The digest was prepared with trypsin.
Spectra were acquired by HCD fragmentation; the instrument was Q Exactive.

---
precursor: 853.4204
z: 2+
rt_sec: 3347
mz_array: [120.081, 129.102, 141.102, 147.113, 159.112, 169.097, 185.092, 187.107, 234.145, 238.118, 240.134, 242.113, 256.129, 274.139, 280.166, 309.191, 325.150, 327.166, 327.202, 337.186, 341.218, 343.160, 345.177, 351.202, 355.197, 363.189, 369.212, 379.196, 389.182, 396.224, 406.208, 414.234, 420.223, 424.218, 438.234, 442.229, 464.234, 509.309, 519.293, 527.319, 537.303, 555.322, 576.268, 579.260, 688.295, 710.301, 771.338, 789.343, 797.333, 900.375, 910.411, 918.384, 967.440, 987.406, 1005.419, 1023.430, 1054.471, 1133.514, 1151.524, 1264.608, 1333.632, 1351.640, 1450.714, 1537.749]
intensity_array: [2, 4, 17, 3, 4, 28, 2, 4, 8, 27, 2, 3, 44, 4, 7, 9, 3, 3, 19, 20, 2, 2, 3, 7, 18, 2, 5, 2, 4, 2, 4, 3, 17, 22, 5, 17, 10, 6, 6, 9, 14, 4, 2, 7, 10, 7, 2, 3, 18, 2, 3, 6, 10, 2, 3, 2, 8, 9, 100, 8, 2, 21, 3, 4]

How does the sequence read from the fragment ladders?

The 2+ precursor at m/z 853.4204 corresponds to a neutral mass of 1704.826 Da.

Reading the y ions from the C-terminus, with water plus a proton (19.018) as the start:
y1 147.113: +128.095 = K
y2 234.145: +87.032 = S
y3 363.189: +129.044 = E
y4 464.234: +101.045 = T
y5 579.260: +115.026 = D
y6 710.301: +131.041 = M
y7 797.333: +87.032 = S
y8 910.411: +113.078 = L/I
y9 967.440: +57.029 = G
y10 1054.471: +87.031 = S
y11 1151.524: +97.053 = P
y12 1264.608: +113.084 = L/I
y13 1351.640: +87.032 = S
y14 1450.714: +99.074 = V
y15 1537.749: +87.035 = S
From the end of the y ladder to the whole peptide (MH+): 168.08 = possibly A + P

b ladder from the N-terminus, baseline proton = 1.007:
b2 169.097: +168.090 = possibly A + P
b3 256.129: +87.032 = S
b4 355.197: +99.068 = V
b5 442.229: +87.032 = S

Together the steps give [168.090 Da]SVSLPSGLSMDTESK, with each open stretch written as its mass. Leu and Ile weigh the same, so both are written L.

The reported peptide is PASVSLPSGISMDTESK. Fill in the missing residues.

168.090 Da is PA, whose residues add up to 168.090.
Whole peptide: calculated 1704.824 Da, measured 1704.826.

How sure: firm, 99%
Matched peaks:
147.113: y1
234.145: y2
363.189: y3
464.234: y4
579.260: y5
710.301: y6
797.333: y7
910.411: y8
967.440: y9
1054.471: y10
1151.524: y11
576.268: y11++
1264.608: y12
1351.640: y13
1450.714: y14
1537.749: y15
169.097: b2
256.129: b3
355.197: b4
442.229: b5
129.102: y1-H2O
345.177: y3-H2O
1133.514: y11-H2O
1333.632: y13-H2O
238.118: b3-H2O
337.186: b4-H2O
424.218: b5-H2O
537.303: b6-H2O
141.102: a2
327.202: a4
414.234: a5
159.112: int. SV-CO
185.092: int. PS
187.107: int. SV
242.113: int. PSG
274.139: int. SVS
389.182: int. GISM